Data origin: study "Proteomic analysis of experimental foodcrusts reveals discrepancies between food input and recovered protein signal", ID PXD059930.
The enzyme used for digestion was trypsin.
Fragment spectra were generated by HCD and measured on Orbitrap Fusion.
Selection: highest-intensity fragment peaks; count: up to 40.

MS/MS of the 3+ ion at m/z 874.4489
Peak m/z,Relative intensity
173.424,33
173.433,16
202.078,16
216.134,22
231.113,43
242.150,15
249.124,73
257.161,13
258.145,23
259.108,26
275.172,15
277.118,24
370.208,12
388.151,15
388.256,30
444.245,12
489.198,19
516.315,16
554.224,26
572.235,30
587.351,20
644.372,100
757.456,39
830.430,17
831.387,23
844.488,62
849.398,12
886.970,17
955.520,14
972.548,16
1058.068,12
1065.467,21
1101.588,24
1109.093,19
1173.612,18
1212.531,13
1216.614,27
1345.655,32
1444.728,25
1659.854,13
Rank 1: EFETTQLLSKVEDEQSLGAQLQK
Posterior probability: 0.99
Next best: n/a
Elemental formula: C113H185N29O42
Theoretical neutral mass: 2620.3232 Da
Precursor error: +0.6 ppm
Fragment ions:
275.17 → y2
388.26 → y3
516.32 → y4
587.35 → y5
644.37 → y6
757.46 → y7
844.49 → y8
972.55 → y9
1101.59 → y10
1216.61 → y11
1345.66 → y12
1444.73 → y13
1659.85 → y15
830.43 → y15(2+)
886.97 → y16(2+)
1058.07 → y19(2+)
277.12 → b2
849.40 → b7
257.16 → y2-H2O
258.15 → y2-NH3
955.52 → y9-NH3
259.11 → b2-H2O
388.15 → b3-H2O
489.20 → b4-H2O
831.39 → b7-H2O
249.12 → a2
216.13 → internal SK
242.15 → internal QL
370.21 → internal QLQ
444.25 → internal TTQL